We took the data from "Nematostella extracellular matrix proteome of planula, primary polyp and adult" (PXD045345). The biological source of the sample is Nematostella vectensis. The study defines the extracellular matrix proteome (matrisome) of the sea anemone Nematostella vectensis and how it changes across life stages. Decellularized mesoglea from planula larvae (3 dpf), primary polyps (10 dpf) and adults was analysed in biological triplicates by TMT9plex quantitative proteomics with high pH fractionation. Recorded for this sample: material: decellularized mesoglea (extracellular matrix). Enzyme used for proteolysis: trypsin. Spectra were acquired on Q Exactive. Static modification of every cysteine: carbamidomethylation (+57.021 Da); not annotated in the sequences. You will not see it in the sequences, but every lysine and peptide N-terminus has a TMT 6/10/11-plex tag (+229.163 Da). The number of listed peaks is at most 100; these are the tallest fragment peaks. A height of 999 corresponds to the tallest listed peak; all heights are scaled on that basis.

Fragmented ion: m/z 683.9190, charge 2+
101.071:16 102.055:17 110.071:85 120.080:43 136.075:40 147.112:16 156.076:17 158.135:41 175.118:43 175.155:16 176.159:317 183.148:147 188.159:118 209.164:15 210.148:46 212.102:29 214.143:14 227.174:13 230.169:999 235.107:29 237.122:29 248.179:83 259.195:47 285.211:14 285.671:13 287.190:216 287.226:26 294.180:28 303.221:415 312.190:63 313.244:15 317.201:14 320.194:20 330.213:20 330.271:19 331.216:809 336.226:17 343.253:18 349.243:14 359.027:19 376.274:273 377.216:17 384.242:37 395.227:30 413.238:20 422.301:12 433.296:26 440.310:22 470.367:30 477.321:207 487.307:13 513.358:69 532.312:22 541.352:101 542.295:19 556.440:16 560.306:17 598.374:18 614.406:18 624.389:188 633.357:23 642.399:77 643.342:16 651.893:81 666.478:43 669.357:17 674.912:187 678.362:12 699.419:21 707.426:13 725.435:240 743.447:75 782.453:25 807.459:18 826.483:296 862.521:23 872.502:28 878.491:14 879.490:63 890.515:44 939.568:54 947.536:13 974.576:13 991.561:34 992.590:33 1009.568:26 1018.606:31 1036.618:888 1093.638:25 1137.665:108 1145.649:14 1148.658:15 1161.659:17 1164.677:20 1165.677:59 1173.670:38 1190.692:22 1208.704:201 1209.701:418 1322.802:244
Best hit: TPITTFTK (confident, 99%)
Molecular formula: C58[13C]8H109N11[15N]2O17
Monoisotopic mass: 1365.8273 Da
Matched intensity: 60%
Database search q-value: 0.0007
Neutral mass: 1365.823 Da
Residues the ladder does not order: none
Fragment annotation: F immonium (120.080) | cleaved tag (230.169) | internal-PIT-H2O (294.180) | a1 (303.221) | internal-PIT (312.190) | b1 (331.216) | y1 (376.274) | internal-PITT (413.238) | y2 (477.321) | a3 (513.358) | b3 (541.352) | internal-PITTF (560.306) | a4 (614.406) | y3 (624.389) | b4 (642.399) | p-H2O^2 (674.912) | y4-H2O (707.426) | y4 (725.435) | b5 (743.447) | y5 (826.483) | a6 (862.521) | b6-H2O (872.502) | b6 (890.515) | y6 (939.568) | b7 (991.561) | y7-H2O (1018.606) | y7 (1036.618)